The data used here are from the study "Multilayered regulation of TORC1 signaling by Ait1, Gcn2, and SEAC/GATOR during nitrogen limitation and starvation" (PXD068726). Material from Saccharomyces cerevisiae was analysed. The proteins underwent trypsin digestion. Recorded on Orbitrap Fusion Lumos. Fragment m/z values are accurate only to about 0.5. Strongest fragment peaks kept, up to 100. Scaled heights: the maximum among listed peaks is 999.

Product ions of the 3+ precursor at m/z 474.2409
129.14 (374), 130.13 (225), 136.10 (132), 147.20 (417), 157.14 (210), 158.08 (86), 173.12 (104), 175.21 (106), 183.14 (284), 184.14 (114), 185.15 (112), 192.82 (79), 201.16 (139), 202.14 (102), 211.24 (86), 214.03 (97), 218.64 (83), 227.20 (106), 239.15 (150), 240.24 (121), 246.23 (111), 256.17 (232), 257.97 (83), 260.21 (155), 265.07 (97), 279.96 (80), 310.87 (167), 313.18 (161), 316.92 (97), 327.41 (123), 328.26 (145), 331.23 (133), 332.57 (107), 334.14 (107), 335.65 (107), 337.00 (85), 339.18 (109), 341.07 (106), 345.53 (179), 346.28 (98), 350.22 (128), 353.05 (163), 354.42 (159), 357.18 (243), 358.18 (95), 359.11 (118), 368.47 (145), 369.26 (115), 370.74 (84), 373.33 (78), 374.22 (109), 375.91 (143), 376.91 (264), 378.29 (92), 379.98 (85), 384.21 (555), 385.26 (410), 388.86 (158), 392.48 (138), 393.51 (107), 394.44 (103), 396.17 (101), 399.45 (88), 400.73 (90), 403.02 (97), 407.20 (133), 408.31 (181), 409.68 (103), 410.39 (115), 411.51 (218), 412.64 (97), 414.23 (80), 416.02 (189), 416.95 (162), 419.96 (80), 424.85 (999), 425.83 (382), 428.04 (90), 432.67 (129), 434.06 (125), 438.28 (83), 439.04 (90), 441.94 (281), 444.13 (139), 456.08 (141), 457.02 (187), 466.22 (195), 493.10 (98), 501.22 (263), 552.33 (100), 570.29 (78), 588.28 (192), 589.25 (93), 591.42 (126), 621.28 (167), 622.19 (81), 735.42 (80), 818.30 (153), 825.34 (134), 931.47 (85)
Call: VRQPAS(ph)NSGSPIK
Est. probability: 90%
Lower-ranked matches: VRQPASNS(ph)GSPIK 10%
The doubt is over which residue is modified.
Molecular formula: C56H98N19O22P | Precursor mass error: +9.6 ppm | Bond coverage: 8 of 12 | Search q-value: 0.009 | From protein: DNA replication licensing factor MCM3 (MCM3, P24279) | Residues: 772-784 | Organism: Saccharomyces cerevisiae
Peak annotations under the best match:
  384.21 b3
  147.20 y1
  501.22 y5
  357.18 y3
  256.17 b2
  588.28 y6
  621.28 b6-H3PO4
  260.21 y2
  239.15 b2-NH3
  339.18 y3-H2O
  552.33 b5
  589.25 y6 13C
  622.19 b6-H3PO4 13C
  735.42 b7-H3PO4
  192.82 b3^2
  570.29 y6-H2O